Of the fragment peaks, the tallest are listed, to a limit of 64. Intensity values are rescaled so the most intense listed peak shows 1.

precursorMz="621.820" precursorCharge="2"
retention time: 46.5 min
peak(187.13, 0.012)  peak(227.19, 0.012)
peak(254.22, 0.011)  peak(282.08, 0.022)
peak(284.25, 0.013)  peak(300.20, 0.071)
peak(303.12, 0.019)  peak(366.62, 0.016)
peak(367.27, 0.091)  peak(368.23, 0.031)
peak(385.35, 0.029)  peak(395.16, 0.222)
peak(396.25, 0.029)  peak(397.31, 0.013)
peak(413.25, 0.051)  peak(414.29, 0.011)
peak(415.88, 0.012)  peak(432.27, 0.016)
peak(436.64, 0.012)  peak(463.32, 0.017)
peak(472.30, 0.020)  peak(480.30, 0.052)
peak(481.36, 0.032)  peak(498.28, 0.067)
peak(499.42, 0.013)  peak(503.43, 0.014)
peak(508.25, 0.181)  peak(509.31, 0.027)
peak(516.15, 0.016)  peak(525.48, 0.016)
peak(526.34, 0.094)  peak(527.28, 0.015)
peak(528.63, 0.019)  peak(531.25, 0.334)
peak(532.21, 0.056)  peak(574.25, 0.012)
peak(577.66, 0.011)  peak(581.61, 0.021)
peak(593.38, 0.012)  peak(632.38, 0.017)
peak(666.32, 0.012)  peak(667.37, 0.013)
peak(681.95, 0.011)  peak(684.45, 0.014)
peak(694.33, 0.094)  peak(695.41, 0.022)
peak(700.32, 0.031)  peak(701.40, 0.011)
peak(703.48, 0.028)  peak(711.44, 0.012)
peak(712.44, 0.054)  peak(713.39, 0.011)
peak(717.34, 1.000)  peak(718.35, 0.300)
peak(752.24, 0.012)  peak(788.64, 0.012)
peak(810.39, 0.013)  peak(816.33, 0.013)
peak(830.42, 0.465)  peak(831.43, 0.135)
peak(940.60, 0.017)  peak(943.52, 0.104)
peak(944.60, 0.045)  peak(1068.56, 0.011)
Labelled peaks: 385.35 a4+; 395.16 b4-H2O+; 396.25 b4-H2O+ isotope; 413.25 b4+; 414.29 b4+ isotope; 480.30 y8++; 498.28 a5+; 508.25 b5-H2O+; 509.31 b5-H2O+ isotope; 526.34 b5+; 527.28 b5+ isotope; 531.25 y4+; 532.21 y4+ isotope; 694.33 b7-H2O+; 695.41 b7-H2O+ isotope; 700.32 y6-NH3+; 701.40 y6-NH3+ isotope; 712.44 b7+; 713.39 b7+ isotope; 717.34 y6+; 718.35 y6+ isotope; 830.42 y7+; 831.43 y7+ isotope
Top candidate: PEGELDADLRK [0.95]
Mods: none
Formula: C52H87N15O20
Calculated monoisotopic mass: 1241.6252 Da
Intensity explained: 79%
Protein's organism: Homo sapiens
Neutral mass: 1241.625 Da
Residues the ladder does not order: P1-G3, D6-A7, D8-K11

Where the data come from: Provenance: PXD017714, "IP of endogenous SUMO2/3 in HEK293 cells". Derived from Homo sapiens. Experimental condition: strain: HEK293 Flp-In T-REx; material: cells; genotype: tetracycline-inducible BirA*-glucocorticoid receptor (wild type GR); treatment: vehicle (ethanol); time: 2 h; temperature: 37 °C (no heat shock); extract: SUMO2/3 immunoprecipitation. Digestion: trypsin. Acquisition details: instrument LTQ Orbitrap Elite, fragmentation CID. Expect fragment mass errors of up to 0.5 m/z.